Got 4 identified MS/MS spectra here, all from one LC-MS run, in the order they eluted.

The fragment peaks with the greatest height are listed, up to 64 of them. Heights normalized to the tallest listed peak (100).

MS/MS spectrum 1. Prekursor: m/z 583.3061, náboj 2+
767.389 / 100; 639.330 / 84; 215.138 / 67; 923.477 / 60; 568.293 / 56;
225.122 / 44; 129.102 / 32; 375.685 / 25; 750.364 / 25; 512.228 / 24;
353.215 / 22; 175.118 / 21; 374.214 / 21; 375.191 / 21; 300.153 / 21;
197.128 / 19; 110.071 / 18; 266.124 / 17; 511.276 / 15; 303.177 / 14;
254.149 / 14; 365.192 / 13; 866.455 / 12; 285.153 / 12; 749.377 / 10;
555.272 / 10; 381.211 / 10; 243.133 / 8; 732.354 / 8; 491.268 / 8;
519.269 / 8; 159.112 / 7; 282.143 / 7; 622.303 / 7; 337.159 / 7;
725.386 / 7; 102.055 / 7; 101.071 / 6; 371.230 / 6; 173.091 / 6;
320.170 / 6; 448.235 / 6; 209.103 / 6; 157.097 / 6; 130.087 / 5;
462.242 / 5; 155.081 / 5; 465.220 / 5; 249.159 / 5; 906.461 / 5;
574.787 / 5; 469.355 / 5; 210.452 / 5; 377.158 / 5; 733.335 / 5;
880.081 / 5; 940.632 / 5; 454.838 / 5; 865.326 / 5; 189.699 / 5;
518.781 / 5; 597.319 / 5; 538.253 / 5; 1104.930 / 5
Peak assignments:
Q immonium: 101.071
a1: 102.055
H immonium: 110.071
internal GV-CO: 129.102
internal GV: 157.097
y1: 175.118
internal HA: 209.103
a2: 215.138
b2-H2O: 225.122
b2: 243.133
internal AGH: 266.124
b3-H2O: 282.143
internal GVQ: 285.153
b3: 300.153
y2: 303.177
y6²⁺: 320.170
internal HAQ: 337.159
y3: 374.214
y7-NH3²⁺: 375.685
b4-H2O: 381.211
y9²⁺: 462.242
y4: 511.276
y10²⁺: 518.781
y5: 568.293
parent-NH3²⁺: 574.787
y6-NH3: 622.303
y6: 639.330
y7-NH3: 750.364
y7: 767.389
y8: 866.455
y9: 923.477
Sequence: ELGVQAGHAQR (99%)
Bond coverage: 10 of 10

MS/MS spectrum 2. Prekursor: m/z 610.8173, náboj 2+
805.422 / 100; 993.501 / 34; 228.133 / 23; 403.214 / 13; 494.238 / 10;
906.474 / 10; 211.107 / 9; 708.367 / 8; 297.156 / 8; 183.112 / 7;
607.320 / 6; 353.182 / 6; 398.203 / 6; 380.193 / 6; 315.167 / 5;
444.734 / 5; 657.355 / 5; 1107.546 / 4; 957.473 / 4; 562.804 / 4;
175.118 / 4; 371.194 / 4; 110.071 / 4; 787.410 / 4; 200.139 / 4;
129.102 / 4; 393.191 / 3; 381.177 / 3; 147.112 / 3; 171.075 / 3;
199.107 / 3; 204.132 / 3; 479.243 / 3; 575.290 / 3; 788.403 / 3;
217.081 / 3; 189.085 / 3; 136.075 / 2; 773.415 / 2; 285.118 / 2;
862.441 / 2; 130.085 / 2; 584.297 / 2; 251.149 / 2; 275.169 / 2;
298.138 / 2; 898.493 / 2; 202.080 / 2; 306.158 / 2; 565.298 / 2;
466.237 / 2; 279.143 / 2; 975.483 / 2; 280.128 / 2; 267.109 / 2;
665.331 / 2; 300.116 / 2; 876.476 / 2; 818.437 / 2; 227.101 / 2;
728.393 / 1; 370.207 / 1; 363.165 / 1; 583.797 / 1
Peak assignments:
internal ST-H2O: 171.075
y1: 175.118
internal ST: 189.085
internal TP: 199.107
a2: 200.139
internal NS: 202.080
b2-NH3: 211.107
b2: 228.133
b3-H2O: 297.156
b3-NH3: 298.138
y2: 306.158
b3: 315.167
y3: 393.191
b4-H2O: 398.203
y7²⁺: 403.214
y8-H2O²⁺: 444.734
y4: 494.238
y5: 607.320
y6: 708.367
y7-H2O: 787.410
y7-NH3: 788.403
y7: 805.422
y8: 906.474
y9-H2O: 975.483
y9: 993.501
y10: 1107.546
Sequence: LNSTPTITSMR (99%)
Bond coverage: 10 of 10

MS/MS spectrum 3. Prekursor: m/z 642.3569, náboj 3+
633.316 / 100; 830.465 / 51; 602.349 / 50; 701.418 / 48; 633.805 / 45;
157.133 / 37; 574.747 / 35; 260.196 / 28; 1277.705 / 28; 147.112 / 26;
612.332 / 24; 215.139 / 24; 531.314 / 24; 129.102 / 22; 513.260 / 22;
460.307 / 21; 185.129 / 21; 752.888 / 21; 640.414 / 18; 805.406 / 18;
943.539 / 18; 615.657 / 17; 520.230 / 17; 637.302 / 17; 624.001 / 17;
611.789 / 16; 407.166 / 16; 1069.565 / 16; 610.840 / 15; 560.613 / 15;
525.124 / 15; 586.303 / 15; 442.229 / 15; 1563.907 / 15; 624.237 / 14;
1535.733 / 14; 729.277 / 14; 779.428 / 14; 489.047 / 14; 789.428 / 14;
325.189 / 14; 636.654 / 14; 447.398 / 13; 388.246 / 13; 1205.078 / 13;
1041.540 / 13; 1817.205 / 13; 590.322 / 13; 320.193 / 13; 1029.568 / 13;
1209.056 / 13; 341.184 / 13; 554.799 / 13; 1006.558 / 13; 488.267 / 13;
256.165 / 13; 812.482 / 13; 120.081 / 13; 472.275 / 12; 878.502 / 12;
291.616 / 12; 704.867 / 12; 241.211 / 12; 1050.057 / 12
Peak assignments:
y1-H2O: 129.102
y1: 147.112
a2: 157.133
b2: 185.129
y2: 260.196
b4: 442.229
y9²⁺: 472.275
b5: 513.260
y5: 531.314
y6: 602.349
b6: 612.332
y7: 701.418
y8: 830.465
y9: 943.539
Sequence: ALQEAVSSPVLEVAAEALK (99%)
Bond coverage: 11 of 18

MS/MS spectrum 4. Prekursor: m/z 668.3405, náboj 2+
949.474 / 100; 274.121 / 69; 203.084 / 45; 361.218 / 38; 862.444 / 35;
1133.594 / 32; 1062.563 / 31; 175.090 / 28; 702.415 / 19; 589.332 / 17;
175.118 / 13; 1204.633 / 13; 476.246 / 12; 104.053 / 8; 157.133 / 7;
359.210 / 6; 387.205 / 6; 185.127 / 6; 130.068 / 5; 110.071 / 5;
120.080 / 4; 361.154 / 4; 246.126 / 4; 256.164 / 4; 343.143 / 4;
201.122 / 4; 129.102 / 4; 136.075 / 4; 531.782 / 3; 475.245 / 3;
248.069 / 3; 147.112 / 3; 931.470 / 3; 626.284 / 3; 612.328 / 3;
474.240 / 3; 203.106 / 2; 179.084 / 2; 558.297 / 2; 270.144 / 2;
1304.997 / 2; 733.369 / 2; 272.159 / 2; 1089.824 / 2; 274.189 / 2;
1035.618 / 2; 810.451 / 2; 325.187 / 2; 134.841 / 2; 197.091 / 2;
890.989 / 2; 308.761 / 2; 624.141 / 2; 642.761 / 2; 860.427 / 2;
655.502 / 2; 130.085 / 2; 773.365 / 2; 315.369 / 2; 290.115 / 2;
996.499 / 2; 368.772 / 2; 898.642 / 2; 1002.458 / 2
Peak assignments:
M immonium: 104.053
internal AL-CO: 157.133
a2: 175.090
y1: 175.118
internal AL: 185.127
internal LS: 201.122
b2: 203.084
a3: 246.126
internal SC[Carbamidomethyl]: 248.069
internal AAL: 256.164
internal ALS: 272.159
b3: 274.121
y2: 274.189
internal LSC[Carbamidomethyl]-H2O: 343.143
a4: 359.210
internal LSC[Carbamidomethyl]: 361.154
y3: 361.218
b4: 387.205
b5: 474.240
y8²⁺: 475.245
y4: 476.246
y9²⁺: 531.782
y10-H2O²⁺: 558.297
y5: 589.332
y6: 702.415
b8: 860.427
y7: 862.444
y8-H2O: 931.470
y8: 949.474
y9: 1062.563
y10: 1133.594
y11: 1204.633
Sequence: MAALSC[Carbamidomethyl]LLDSVR (99%)
Bond coverage: 11 of 11

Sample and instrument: Recorded for this sample: run type: standard. Tandem mass spectra were obtained by HCD. No biological sample was used; the peptides were synthesised.